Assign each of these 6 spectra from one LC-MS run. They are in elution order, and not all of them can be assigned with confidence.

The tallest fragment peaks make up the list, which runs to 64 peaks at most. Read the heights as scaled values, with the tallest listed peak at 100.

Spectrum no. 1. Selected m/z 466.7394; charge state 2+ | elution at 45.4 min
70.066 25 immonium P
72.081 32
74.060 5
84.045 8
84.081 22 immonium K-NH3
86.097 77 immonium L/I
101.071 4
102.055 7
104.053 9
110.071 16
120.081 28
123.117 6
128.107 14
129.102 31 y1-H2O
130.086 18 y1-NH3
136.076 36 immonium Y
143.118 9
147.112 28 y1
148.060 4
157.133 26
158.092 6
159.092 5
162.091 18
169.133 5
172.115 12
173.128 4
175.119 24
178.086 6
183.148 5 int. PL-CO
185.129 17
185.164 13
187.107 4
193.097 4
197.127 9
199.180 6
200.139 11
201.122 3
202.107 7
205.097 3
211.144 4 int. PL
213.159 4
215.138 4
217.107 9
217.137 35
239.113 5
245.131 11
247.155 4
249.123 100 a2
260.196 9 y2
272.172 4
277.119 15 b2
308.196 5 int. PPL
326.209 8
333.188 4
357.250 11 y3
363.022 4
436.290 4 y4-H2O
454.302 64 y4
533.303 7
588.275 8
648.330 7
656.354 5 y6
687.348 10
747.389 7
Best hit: [+26.0157]-SYSDPPLK - fairly high, 85%; else anything else - very low, 15%
Precursor error: -0.9 ppm

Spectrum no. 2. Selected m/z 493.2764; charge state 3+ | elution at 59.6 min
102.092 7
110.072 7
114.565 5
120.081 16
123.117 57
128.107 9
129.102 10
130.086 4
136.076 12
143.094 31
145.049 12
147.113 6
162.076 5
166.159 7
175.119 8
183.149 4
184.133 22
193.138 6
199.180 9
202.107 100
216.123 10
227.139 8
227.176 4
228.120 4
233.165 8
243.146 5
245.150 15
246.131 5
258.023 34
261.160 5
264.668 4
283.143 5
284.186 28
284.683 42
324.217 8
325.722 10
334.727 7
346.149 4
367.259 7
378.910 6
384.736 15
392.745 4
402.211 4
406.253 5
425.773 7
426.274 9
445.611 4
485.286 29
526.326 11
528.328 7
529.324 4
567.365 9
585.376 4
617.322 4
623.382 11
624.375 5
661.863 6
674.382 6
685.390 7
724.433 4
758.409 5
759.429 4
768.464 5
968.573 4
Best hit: no peptide assigned

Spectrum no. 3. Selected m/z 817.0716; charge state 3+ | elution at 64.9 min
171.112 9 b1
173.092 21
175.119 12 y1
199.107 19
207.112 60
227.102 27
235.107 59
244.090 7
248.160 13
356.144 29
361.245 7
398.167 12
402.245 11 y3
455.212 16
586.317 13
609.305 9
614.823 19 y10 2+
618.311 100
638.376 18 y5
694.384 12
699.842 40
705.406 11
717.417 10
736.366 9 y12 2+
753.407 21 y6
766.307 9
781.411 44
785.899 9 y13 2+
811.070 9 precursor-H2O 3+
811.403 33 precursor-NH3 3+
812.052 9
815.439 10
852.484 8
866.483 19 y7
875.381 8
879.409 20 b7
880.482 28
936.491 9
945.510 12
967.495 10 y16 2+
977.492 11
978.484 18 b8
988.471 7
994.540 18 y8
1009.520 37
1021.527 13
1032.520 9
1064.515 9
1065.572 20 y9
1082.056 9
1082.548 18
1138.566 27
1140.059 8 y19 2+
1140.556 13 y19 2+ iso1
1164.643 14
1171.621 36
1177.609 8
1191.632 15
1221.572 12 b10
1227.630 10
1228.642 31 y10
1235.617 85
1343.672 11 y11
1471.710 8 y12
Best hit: [+42.0106]-KSEESYLVQDYAQLDHVQVR - fairly high, 90%
Chemical formula: C107H165N29O37
Precursor error: +0.3 ppm

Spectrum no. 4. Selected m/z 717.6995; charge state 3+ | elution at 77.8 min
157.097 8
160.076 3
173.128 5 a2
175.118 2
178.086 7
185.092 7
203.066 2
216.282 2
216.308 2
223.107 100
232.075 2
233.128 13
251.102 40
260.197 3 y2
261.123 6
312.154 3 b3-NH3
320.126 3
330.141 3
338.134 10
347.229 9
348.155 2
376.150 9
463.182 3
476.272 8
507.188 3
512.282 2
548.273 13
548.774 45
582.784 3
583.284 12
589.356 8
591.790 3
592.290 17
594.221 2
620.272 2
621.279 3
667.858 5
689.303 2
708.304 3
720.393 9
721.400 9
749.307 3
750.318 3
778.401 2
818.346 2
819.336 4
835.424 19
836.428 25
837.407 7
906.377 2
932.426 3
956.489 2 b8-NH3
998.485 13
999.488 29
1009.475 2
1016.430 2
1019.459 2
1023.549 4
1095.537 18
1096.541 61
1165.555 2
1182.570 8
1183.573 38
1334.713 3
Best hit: SLQLLM[+15.9949]DRVDEMSQDIIK isolated at M+1 - very low, 20%; else SLQLLMDRVDEM[+15.9949]SQDIIK isolated at M+1 - very low, 10%; else anything else - medium, 70%
Positional isomers that this scan does not fully resolve.

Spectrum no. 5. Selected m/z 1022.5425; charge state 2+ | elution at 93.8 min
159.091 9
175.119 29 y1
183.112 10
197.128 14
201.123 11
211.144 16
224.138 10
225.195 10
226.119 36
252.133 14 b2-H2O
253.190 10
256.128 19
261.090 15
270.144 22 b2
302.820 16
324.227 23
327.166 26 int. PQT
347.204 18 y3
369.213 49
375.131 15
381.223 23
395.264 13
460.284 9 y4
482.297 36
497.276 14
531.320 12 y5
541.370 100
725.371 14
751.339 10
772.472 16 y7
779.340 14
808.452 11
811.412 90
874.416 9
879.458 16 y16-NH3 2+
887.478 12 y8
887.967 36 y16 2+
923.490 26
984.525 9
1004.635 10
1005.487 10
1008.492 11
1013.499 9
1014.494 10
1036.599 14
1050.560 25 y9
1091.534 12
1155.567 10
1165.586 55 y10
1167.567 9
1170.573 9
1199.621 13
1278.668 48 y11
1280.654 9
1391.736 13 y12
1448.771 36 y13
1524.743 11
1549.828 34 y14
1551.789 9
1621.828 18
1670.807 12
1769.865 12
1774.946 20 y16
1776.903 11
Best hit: [+42.0106]-LNPQTGLIDYDQLALTAR - medium, 75%; else anything else - very low, 25%

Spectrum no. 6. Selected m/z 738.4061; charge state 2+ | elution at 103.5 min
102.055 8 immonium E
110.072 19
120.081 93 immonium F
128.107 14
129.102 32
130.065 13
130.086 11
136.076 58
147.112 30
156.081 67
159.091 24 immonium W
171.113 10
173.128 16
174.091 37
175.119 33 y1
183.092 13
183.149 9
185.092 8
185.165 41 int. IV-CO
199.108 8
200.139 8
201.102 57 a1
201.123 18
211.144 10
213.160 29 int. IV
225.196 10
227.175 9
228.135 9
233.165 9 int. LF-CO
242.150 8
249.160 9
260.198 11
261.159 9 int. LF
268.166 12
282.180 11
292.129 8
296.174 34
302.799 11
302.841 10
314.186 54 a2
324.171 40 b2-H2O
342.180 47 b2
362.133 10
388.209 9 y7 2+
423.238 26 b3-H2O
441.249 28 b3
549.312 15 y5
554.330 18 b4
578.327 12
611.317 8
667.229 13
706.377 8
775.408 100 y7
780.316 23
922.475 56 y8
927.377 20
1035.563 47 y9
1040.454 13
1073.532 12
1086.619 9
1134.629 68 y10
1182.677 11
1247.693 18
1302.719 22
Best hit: [+42.0106]-WIVLFPEGGFLR - medium, 80%; else anything else - very low, 20%

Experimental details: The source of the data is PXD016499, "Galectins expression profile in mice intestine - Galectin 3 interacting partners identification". Origin (species): Mus musculus. Protease: trypsin. Precursors were fragmented using HCD.